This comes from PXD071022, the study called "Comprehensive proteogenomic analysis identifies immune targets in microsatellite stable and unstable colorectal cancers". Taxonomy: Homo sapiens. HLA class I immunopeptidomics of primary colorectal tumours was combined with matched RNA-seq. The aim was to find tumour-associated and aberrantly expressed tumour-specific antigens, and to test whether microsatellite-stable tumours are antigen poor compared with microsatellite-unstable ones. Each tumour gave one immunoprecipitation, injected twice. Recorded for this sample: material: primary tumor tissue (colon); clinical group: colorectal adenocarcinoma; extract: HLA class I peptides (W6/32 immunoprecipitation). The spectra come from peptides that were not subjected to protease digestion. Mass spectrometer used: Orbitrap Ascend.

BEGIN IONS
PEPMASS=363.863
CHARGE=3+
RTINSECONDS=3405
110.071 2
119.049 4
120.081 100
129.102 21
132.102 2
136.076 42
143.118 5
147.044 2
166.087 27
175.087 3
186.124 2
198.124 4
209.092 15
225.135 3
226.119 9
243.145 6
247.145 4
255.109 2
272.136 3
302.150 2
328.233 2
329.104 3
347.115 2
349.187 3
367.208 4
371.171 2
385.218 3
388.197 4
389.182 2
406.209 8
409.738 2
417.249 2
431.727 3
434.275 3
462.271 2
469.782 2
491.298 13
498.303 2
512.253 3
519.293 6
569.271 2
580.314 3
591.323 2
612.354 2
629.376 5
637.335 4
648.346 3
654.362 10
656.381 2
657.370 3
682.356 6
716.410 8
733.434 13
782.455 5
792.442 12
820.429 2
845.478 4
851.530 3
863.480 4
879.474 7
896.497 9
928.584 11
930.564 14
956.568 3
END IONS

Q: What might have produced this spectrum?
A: NKYGKGIYF
Certainty: 0.98

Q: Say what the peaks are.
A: y1 166.087; b2 243.145; b3 406.209; b5 591.323; b6 648.346; b2-H2O 225.135; b2-NH3 226.119; b3-H2O 388.197; b3-NH3 389.182; internal-GK 186.124; internal-KYG 349.187; internal-KGIY 462.271; immonium F 120.081; immonium Y 136.076

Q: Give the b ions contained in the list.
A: b2, b3, b5 and b6.

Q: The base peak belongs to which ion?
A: It is immonium F at m/z 120.081: the immonium ion of phenylalanine.

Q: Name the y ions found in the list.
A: y1.